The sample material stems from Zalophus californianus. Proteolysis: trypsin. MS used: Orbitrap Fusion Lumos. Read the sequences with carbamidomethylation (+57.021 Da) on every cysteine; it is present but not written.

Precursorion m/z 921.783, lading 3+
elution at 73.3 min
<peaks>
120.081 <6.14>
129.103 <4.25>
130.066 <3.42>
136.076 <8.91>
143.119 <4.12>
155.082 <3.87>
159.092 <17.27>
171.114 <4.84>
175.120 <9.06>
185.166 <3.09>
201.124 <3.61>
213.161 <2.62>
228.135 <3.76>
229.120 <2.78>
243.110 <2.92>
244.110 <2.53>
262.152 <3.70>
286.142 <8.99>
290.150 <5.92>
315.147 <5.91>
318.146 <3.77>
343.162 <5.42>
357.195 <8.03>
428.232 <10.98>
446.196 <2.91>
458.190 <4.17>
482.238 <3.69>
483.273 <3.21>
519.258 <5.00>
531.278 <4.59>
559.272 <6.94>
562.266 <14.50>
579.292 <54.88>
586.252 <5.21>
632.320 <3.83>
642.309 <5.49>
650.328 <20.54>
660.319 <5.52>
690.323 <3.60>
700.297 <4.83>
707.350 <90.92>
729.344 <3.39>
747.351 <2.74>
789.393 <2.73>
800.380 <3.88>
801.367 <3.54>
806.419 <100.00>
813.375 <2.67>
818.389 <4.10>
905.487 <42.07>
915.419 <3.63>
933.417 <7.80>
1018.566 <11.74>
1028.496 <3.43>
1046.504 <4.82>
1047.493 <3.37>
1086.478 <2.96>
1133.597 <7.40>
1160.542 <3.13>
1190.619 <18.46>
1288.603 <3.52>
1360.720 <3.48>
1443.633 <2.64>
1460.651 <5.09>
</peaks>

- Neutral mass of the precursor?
  Subtract 1.00728 from the m/z and multiply the result by 3: 2762.327 Da.

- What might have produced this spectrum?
  LGWAMTSADLNQDGLGDLVVGAPGYSR - 0.99

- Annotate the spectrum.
  175.120: y1 | 262.152: y2 | 482.238: y4 | 579.292: y5 | 290.150: y5++ | 650.328: y6 | 707.350: y7 | 806.419: y8 | 905.487: y9 | 1018.566: y10 | 1133.597: y11 | 1190.619: y12 | 1360.720: y14 | 171.114: b2 | 357.195: b3 | 428.232: b4 | 559.272: b5 | 660.319: b6 | 747.351: b7 | 818.389: b8 | 933.417: b9 | 1046.504: b10 | 1160.542: b11 | 1288.603: b12 | 1460.651: b14 | 562.266: y5-NH3 | 632.320: y6-H2O | 690.323: y7-NH3 | 789.393: y8-NH3 | 642.309: b6-H2O | 729.344: b7-H2O | 800.380: b8-H2O | 1028.496: b10-H2O | 1443.633: b14-NH3 | 143.119: a2 | 531.278: a5 | 155.082: int(PG) | 185.166: int(LV-CO) | 201.124: int(DL-CO) | 213.161: int(LV) | 228.135: int(LN) | 229.120: int(DL) | 243.110: int(NQ) | 244.110: int(GW) | 286.142: int(DGL) | 315.147: int(GWA) | 318.146: int(PGY) | 343.162: int(DLN) | 136.076: immonium Y | 159.092: immonium W